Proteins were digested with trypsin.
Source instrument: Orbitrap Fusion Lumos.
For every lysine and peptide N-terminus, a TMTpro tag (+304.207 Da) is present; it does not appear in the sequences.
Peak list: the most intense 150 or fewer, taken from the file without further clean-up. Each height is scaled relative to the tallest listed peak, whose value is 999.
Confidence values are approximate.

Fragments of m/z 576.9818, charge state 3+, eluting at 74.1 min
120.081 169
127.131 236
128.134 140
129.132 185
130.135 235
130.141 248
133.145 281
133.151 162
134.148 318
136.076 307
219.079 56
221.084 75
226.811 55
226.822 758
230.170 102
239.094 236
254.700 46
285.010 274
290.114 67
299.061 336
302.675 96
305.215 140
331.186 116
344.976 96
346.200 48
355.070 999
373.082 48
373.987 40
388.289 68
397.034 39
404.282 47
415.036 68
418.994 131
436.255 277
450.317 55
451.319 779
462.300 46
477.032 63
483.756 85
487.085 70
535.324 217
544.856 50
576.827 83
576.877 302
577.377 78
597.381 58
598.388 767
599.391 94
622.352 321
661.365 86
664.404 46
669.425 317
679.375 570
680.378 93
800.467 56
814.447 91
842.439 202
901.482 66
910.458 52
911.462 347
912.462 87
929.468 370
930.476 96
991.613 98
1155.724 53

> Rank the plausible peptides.
MVSGYSMAFK (confidence 99%)

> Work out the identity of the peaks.
120.081 (imm. F), 127.131 (reporter ion), 128.134 (reporter ion), 129.132 (reporter ion), 130.135 (reporter ion), 130.141 (reporter ion), 133.145 (reporter ion), 133.151 (reporter ion), 134.148 (reporter ion), 136.076 (imm. Y), 219.079 (internal SM), 290.114 (internal SMA), 305.215 (tag ion), 436.255 (b1), 451.319 (y1), 535.324 (b2), 598.388 (y2), 599.391 (y2 iso1), 622.352 (b3), 661.365 (b4-H2O), 669.425 (y3), 679.375 (b4), 680.378 (b4 iso1), 800.467 (y4), 814.447 (a5), 842.439 (b5), 901.482 (a6), 911.462 (b6-H2O), 912.462 (b6-H2O iso1), 929.468 (b6), 930.476 (b6 iso1)

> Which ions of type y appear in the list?
y1, y2, y3 and y4.

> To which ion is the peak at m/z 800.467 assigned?
The ion y4 accounts for m/z 800.467: the last 4 residues (MAFK), charge 1+.

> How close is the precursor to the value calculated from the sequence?
That is an error of 0.0 ppm, since the calculated m/z is 576.9818.

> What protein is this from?
Uncharacterized protein (Bd3554, Q6MHI8), residues 133 to 142.